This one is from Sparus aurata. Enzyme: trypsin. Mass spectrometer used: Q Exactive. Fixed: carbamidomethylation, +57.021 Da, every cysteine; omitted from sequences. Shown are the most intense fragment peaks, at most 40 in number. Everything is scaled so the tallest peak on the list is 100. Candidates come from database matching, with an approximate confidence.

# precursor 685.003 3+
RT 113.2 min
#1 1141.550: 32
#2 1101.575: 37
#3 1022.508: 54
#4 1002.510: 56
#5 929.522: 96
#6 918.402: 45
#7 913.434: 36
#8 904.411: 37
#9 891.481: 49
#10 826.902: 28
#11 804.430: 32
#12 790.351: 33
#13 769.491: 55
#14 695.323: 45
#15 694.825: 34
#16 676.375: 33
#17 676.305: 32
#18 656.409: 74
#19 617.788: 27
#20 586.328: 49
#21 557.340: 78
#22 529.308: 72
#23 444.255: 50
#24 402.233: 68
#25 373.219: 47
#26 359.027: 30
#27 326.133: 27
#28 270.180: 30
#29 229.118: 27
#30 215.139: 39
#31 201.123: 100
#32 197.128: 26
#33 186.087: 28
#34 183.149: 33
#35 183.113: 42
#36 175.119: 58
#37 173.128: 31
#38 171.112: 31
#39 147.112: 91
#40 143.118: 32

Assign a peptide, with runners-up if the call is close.
REDFQNQLMSQFPSAVR (very high, 99%)

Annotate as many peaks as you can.
  175.119 y(1)+
  529.308 y(5)+
  676.305 b(5)+
  676.375 y(6)+
  790.351 b(6)+
  804.430 y(7)+
  826.902 y(14)++
  891.481 y(8)+
  918.402 b(7)+
  1022.508 y(9)+

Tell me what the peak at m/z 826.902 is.
Identity of m/z 826.902: y(14)++ - the last 14 residues (FQNQLMSQFPSAVR), charge 2+.

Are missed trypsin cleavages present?
Yes; the enzyme missed 1, after R1.

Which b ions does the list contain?
b5, b6 and b7.